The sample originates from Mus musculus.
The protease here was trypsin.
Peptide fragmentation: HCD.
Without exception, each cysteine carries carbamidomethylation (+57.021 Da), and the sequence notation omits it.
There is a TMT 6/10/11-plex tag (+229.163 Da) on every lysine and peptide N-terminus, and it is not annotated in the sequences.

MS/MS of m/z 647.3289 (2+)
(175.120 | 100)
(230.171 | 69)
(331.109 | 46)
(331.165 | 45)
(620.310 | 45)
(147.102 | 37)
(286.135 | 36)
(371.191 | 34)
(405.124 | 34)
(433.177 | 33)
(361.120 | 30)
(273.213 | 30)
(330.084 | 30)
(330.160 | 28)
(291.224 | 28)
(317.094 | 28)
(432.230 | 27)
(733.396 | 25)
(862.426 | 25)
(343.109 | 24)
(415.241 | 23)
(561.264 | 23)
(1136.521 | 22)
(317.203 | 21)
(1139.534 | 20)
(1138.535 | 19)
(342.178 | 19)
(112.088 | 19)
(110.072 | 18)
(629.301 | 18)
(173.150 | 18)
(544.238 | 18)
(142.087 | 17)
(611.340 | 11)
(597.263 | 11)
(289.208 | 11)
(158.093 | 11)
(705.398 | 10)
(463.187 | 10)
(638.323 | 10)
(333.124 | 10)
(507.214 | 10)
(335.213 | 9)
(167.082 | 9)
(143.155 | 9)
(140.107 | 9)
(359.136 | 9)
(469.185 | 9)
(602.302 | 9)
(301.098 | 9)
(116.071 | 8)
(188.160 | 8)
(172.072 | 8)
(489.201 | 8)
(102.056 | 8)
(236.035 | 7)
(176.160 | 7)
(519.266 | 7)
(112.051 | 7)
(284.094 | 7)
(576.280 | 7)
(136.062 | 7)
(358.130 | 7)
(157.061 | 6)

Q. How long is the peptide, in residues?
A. The peptide has 10 residues.

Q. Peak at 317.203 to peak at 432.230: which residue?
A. The residue mass of aspartate (D) is 115.027, which matches the gap of 115.027.

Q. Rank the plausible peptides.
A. SDSTIPSSDR [99%]

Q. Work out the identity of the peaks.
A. 112.088 -> R-NH3 immonium, 158.093 -> y1-NH3, 175.120 -> y1, 230.171 -> intact tag, 289.208 -> a1, 317.203 -> b1, 432.230 -> b2, 519.266 -> b3, 544.238 -> y5-NH3, 561.264 -> y5, 602.302 -> b4-H2O, 620.310 -> b4, 638.323 -> parent-H2O++, 705.398 -> a5, 733.396 -> b5, 862.426 -> y8